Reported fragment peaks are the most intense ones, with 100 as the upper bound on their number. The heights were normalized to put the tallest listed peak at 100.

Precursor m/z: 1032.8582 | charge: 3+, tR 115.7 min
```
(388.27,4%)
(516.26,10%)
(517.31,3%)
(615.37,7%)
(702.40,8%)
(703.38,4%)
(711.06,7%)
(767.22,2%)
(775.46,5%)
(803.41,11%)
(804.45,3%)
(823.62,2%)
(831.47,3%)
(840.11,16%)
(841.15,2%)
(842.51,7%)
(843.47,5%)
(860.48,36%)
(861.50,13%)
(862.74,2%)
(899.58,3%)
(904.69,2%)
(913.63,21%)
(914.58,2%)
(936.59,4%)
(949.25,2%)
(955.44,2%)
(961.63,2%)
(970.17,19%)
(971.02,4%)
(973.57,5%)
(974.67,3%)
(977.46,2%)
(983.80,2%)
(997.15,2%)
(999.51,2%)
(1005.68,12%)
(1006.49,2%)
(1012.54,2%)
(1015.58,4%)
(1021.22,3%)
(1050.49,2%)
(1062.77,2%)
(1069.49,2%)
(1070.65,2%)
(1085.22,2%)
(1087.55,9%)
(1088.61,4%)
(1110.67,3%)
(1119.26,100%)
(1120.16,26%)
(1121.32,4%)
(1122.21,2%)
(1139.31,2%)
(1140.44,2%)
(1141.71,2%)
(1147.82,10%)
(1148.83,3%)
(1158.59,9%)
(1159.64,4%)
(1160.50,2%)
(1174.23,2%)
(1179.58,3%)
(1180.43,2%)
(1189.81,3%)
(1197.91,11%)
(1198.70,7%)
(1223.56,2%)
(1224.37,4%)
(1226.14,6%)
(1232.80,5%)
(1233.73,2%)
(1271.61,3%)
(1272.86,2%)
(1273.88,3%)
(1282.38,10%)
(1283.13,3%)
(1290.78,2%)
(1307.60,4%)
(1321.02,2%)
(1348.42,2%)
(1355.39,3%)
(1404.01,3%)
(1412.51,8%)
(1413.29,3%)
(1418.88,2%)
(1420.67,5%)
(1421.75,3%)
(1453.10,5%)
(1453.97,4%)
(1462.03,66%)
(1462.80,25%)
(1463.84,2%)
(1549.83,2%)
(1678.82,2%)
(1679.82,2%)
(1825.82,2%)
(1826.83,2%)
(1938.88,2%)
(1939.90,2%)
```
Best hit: [TMTpro]-MGSENLNEQLEEFLANIGTSVQNVR
Chance of being right: 99%
Formula: C125[13C]7H215N35[15N]2O46S
Calculated mass: 3095.5518 Da
Precursor error: +0.3 ppm
Explained intensity: 68%
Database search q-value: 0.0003
Source protein: DCC-interacting protein 13-alpha (APPL1, Q9UKG1)
Position in protein: 213-237
Ions assigned: y3+ = 388.27, y4+ = 516.26, y4+ isotope = 517.31, y5+ = 615.37, y6+ = 702.40, y6+ isotope = 703.38, y7+ = 803.41, y7+ isotope = 804.45, b12++ = 840.11, y8-H2O+ = 842.51, y8+ = 860.48, y8+ isotope = 861.50, b13++ = 913.63, b6+ = 936.59, y9-H2O+ = 955.44, b14++ = 970.17, y9+ = 973.57, y9+ isotope = 974.67, b15++ = 1005.68, b7+ = 1050.49, y10-H2O+ = 1069.49, y10+ = 1087.55, y10+ isotope = 1088.61, b17++ = 1119.26, b18++ = 1147.82, y11+ = 1158.59, y11+ isotope = 1159.64, b8+ = 1179.58, b8+ isotope = 1180.43, b19++ = 1197.91, y12+ = 1271.61, b21-H2O++ = 1282.38, b9+ = 1307.60, b22++ = 1355.39, b10+ = 1420.67, b10+ isotope = 1421.75, b24++ = 1462.03, b12+ = 1678.82, b12+ isotope = 1679.82, b13+ = 1825.82, b13+ isotope = 1826.83, b14+ = 1938.88, b14+ isotope = 1939.90

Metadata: The sample was taken from Homo sapiens. The sample was digested using trypsin. Peptides were fragmented with CID and the spectra were recorded on Orbitrap Eclipse. Low-resolution MS/MS; allow 0.5 m/z on fragment masses.